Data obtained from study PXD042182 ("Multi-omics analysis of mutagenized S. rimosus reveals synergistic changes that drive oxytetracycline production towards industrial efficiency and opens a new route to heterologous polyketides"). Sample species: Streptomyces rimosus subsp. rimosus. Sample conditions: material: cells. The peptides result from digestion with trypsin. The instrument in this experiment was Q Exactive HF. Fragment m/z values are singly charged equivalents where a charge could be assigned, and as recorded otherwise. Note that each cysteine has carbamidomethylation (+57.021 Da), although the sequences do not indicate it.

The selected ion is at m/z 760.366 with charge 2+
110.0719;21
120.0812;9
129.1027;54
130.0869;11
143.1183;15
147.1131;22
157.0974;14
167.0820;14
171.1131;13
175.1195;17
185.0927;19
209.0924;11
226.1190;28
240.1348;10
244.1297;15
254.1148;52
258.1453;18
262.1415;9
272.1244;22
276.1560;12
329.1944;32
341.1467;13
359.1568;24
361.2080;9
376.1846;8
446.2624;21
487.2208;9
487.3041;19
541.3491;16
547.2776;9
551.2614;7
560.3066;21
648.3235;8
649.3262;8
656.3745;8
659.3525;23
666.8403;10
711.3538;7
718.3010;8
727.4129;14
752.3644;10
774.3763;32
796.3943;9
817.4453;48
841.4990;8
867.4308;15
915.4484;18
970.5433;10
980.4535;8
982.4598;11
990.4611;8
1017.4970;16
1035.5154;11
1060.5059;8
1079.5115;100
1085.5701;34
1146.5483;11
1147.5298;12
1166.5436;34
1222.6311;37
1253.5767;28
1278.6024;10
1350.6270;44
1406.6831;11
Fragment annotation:
mz,ion
147.1131,y1 +K
262.1415,y2 +D
361.2080,y3 +V
547.2776,y5 +AD
648.3235,y6 +T
171.1131,b2 +VA
129.1027,y1-H2O
130.0869,y1-NH3
244.1297,y2-H2O
1060.5059,y10-H2O
1147.5298,y11-H2O
143.1183,a2
120.0812,imm F
Sequences that fit:
1. VAPSSPDAFTADVDK | very likely
Modifications: none
Chemical formula: C66H102N16O25
Monoisotopic mass: 1518.7202 Da
Intensity explained: 16%
Bonds covered: 6 of 14
Protein match: Disulfide bond formation protein D (bdbD2, A0ABY3Z9U1)
Residues: 262-276